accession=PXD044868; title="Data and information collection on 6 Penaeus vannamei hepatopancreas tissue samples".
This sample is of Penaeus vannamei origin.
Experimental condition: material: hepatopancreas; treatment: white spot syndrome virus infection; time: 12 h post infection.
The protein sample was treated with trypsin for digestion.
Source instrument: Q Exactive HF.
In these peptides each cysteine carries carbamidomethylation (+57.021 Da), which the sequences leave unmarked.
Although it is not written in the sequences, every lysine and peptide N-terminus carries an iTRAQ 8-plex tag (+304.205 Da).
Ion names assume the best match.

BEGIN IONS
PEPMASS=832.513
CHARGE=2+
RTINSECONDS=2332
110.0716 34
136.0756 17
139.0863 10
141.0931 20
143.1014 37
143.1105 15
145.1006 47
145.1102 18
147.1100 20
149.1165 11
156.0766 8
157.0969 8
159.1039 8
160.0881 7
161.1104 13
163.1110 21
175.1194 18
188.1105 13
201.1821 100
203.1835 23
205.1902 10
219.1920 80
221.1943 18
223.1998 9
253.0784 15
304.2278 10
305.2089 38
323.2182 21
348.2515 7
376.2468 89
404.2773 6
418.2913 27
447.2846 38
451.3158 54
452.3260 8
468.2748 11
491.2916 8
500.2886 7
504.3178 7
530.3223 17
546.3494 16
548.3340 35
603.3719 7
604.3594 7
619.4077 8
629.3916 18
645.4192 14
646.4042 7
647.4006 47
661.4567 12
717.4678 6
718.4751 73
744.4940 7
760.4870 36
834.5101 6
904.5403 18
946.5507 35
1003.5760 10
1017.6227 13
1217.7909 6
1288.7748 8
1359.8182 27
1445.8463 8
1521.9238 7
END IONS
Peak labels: y1 451.3158, y3 661.4567, y4 718.4751, y6 904.5403, y7 1017.6227, y10 1288.7748, b1 376.2468, b2 447.2846, b3 548.3340, b4 647.4006, b5 760.4870, b7 946.5507, b8 1003.5760, b3-H2O 530.3223, b4-H2O 629.3916, a1 348.2515, a4 619.4077
Peptide call: AATVIADGPLK, very strong, 99%
Molecular formula: C61[13C]14H130N18[15N]2O21
Calculated mass: 1663.0130 Da
Residues the ladder does not order: A6-D7, P9-L10